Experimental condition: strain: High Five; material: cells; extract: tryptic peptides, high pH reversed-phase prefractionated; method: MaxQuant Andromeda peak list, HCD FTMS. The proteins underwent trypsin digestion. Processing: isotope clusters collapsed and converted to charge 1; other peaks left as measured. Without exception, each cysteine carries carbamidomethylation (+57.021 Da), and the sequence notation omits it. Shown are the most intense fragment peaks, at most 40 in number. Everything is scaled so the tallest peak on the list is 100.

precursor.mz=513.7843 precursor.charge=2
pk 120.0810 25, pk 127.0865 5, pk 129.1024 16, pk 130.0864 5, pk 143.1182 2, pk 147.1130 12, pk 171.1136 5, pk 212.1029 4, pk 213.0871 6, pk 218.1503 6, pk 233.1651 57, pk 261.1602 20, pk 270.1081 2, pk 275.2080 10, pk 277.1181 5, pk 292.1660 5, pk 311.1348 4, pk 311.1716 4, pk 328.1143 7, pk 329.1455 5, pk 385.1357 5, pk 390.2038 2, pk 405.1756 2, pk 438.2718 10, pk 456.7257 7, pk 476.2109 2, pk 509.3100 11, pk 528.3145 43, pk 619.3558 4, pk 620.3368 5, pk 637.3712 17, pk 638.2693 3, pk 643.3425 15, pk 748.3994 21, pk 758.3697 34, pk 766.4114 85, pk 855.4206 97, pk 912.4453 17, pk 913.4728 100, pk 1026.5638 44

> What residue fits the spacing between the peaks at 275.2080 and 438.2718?
Peak-to-peak difference 163.0638; matches tyrosine (Y), residue mass 163.0633.

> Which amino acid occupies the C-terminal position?
Lysine, symbol K.

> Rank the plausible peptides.
- LFEQAYKK - high

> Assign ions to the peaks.
120.0810 is F immonium, 129.1024 is y(1)-H2O, 130.0864 is y(1)-NH3, 147.1130 is y(1), 233.1651 is a(2), 261.1602 is b(2), 275.2080 is y(2), 277.1181 is internal FE, 292.1660 is internal YK, 311.1348 is internal EQA-H2O, 329.1455 is internal EQA, 390.2038 is b(3), 405.1756 is internal FEQ, 438.2718 is y(3), 476.2109 is internal FEQA, 509.3100 is y(4), 620.3368 is y(5)-NH3, 637.3712 is y(5), 748.3994 is y(6)-H2O, 766.4114 is y(6), 913.4728 is y(7), 1026.5638 is precursor

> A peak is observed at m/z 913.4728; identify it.
m/z 913.4728 is y(7): the last 7 residues (FEQAYKK), charge 1+.

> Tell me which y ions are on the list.
y1, y2, y3, y4, y5, y6 and y7.